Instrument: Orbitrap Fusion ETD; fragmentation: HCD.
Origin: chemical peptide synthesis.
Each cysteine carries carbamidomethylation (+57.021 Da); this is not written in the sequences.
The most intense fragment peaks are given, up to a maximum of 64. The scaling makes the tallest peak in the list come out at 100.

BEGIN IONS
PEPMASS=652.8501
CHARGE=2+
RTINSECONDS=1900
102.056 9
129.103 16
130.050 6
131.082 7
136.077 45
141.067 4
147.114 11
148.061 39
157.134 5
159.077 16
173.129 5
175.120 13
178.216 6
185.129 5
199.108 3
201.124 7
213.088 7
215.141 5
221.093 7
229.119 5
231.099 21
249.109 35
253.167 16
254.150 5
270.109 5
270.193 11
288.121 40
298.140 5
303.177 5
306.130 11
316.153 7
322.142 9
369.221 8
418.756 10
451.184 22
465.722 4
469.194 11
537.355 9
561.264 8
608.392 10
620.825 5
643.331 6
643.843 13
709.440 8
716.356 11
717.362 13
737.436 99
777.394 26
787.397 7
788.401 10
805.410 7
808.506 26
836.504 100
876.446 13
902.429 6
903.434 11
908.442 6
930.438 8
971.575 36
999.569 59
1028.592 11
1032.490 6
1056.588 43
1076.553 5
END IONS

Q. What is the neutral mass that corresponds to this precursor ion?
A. Neutral mass: 1303.686 Da; formula: (m/z − 1.00728) × 2.

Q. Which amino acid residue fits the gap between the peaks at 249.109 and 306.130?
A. The residue mass of glycine (G) is 57.021, which matches the gap of 57.021.

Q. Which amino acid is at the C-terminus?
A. Glutamate, E.

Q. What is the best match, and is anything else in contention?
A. {"LRPVAAEVYGTE": "almost certain, 99%"}

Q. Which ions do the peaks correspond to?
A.
- Imm-E, 102.056
- y1-H2O, 130.050
- int GT-CO, 131.082
- Imm-Y, 136.077
- int GT-H2O, 141.067
- y1, 148.061
- int GT, 159.077
- int EV-CO, 201.124
- int YG, 221.093
- int EV, 229.119
- y2-H2O, 231.099
- y2, 249.109
- b2-NH3, 253.167
- b2, 270.193
- y3-H2O, 288.121
- y3, 306.130
- int YGT, 322.142
- b7++, 369.221
- b8++, 418.756
- y4-H2O, 451.184
- y4, 469.194
- b5, 537.355
- b6, 608.392
- p-H2O++, 643.843
- a7, 709.440
- b7, 737.436
- a8, 808.506
- b8, 836.504
- a9, 971.575
- b9, 999.569
- a10, 1028.592
- b10, 1056.588

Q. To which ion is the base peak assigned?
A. The ion at m/z 836.504 is b8, corresponding to the first 8 residues (LRPVAAEV), charge 1+.